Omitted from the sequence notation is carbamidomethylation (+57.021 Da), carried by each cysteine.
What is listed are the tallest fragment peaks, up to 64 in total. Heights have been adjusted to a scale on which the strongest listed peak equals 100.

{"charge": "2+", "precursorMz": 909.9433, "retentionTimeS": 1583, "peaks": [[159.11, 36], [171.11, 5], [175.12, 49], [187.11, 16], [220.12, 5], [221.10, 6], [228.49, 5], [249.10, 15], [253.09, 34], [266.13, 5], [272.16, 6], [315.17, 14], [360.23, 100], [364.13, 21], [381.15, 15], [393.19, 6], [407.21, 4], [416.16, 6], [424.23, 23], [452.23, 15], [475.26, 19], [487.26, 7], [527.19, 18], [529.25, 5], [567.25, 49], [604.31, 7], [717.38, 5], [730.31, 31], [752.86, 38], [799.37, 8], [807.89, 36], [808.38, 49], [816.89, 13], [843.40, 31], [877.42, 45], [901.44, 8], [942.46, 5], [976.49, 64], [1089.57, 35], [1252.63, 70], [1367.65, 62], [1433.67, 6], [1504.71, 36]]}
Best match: SVQHDYIVCLEDGKR
Est. probability: 99%
Next best: nothing close
PTMs: only the fixed ones; From protein: ROS/MUCR transcriptional regulator (CCNA_01418, A0A0H3C7B0); Position in protein: 77-91; Neutral mass: 1817.872 Da; Stretches of unproven order: S1-V2, G13-K14
Peak labels: 159.11 [a2] | 175.12 [y1] | 187.11 [b2] | 253.09 [internal-HD] | 266.13 [internal-QH] | 315.17 [b3] | 360.23 [y3] | 381.15 [internal-QHD] | 416.16 [internal-HDY] | 424.23 [a4] | 452.23 [b4] | 475.26 [y4] | 567.25 [b5] | 604.31 [y5] | 717.38 [y6] | 730.31 [b6] | 752.86 [y12 2+] | 807.89 [y13-H2O 2+] | 808.38 [y13-NH3 2+] | 816.89 [y13 2+] | 843.40 [b7] | 877.42 [y7] | 901.44 [precursor-NH3 2+] | 942.46 [b8] | 976.49 [y8] | 1089.57 [y9] | 1252.63 [y10] | 1367.65 [y11] | 1504.71 [y12]

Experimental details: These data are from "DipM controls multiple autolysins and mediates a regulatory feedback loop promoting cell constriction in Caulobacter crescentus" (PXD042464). The sample originates from Caulobacter vibrioides. Recorded for this sample: strain: NA1000 derivative; material: cells; extract: anti-FLAG co-immunoprecipitation after formaldehyde crosslinking. enzyme=trypsin. MS instrument: Q Exactive Plus | fragmentation: HCD.